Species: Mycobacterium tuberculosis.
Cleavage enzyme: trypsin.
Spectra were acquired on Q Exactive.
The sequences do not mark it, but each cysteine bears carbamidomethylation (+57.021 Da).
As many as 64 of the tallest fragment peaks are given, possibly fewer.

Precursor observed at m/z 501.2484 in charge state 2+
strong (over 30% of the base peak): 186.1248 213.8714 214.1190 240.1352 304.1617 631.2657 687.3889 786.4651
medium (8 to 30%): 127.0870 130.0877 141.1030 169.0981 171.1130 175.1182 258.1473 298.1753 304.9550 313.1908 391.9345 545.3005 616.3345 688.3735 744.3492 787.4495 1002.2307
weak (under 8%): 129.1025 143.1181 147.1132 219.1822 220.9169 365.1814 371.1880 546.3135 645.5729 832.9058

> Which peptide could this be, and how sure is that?
- GSLLPDDER | very high

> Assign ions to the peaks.
y1 at 175.1182; y2 at 304.1617; y5 at 631.2657; y6 at 744.3492; b3 at 258.1473; b3-H2O at 240.1352